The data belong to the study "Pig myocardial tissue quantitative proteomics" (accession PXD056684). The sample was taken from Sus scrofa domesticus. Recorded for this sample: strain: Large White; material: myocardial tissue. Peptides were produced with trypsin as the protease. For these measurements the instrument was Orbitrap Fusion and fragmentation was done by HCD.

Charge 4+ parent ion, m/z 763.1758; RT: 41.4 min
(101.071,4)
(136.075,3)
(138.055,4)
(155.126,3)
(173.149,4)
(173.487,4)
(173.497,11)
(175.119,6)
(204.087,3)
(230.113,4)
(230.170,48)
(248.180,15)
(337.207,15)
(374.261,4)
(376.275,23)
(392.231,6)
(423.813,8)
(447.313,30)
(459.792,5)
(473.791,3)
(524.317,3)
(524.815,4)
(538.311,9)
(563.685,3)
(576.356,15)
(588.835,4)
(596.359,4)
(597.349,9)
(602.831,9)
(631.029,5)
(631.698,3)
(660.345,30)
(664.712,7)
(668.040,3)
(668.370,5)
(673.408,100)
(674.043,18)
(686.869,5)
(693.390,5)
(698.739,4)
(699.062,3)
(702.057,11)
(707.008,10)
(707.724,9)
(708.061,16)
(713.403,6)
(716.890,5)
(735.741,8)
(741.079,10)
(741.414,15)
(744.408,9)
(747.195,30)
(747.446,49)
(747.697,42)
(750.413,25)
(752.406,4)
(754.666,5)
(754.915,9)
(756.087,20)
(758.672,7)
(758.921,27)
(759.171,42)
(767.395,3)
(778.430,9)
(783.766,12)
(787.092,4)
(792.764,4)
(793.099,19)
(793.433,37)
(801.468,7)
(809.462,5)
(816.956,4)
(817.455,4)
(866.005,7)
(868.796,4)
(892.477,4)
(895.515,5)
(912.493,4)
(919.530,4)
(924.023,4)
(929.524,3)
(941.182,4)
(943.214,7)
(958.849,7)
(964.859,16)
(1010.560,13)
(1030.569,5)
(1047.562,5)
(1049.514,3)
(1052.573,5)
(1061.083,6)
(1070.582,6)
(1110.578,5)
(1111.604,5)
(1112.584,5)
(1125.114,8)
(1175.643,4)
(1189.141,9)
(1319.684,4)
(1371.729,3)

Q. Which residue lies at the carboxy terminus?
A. Lysine, symbol K.

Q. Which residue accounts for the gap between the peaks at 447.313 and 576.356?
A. Observed 129.043, residue mass 129.043, matched to glutamate (E).

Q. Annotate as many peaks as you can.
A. 376.275 = y1+ +K(+229.16), 447.313 = y2+ +A, 576.356 = y3+ +E, 673.408 = y4+ +P, 337.207 = y4++, 801.468 = y5+ +Q, 929.524 = y6+ +Q, 1030.569 = y7+ +T, 809.462 = y10++ +K(+229.16)TE, 866.005 = y11++ +L, 473.791 = b5++, 538.311 = b6++ +E, 602.831 = b7++ +E, 1319.684 = b8+ +D, 660.345 = b8++, 716.890 = b9++ +L, 895.515 = b10++ +K(+229.16), 597.349 = b10+++, 631.029 = b11+++ +T, 1010.560 = b12++ +E, 674.043 = b12+++, 1061.083 = b13++ +T, 707.724 = b13+++, 1125.114 = b14++ +Q, 750.413 = b14+++, 1189.141 = b15++ +Q, 793.099 = b15+++, 392.231 = y5-H2O++, 912.493 = y6-NH3+, 758.672 = prec-H2O++++, 758.921 = prec-NH3++++, 230.113 = internal TQ, 101.071 = imm(Q), 230.170 = intact tag, 708.061 = b13+++ isotope, 759.171 = prec-NH3++++ isotope, 793.433 = b15+++ isotope

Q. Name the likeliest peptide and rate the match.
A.
- (+229.16)-K(+229.16)STGNEEDLK(+229.16)TETQQPEAK(+229.16) (prob. 99%)

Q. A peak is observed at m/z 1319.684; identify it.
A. m/z 1319.684 represents b8+, namely the first 8 residues (KSTGNEED), charge 1+.